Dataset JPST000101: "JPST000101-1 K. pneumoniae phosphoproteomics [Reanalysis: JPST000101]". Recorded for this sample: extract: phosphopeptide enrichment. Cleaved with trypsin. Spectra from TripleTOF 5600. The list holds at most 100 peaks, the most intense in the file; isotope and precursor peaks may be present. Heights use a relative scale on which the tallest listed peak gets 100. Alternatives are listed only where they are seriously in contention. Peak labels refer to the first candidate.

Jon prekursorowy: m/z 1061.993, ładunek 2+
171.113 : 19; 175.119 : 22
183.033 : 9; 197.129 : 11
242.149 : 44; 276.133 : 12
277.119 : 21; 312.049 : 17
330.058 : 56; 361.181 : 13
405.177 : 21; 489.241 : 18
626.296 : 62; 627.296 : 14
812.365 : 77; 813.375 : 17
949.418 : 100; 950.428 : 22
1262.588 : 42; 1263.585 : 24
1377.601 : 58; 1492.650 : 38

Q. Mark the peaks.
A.
- y1 +R, 175.119
- y3 +GE, 361.181
- y4 +Q, 489.241
- y5 +H, 626.296
- y7 +GE, 812.365
- y8 +H, 949.418
- y11 +AEL, 1262.588
- y12 +D, 1377.601
- y13 +D, 1492.650
- b2 +IG, 171.113
- b3 +A, 242.149
- int. GAF, 276.133
- int. FE, 277.119
- int. GAFE, 405.177
- y5 M+1, 627.296
- y7 M+1, 813.375
- y8 M+1, 950.428
- y11 M+1, 1263.585

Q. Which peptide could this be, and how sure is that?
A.
  IGAFEIDDAELHGEHQGER | 0.99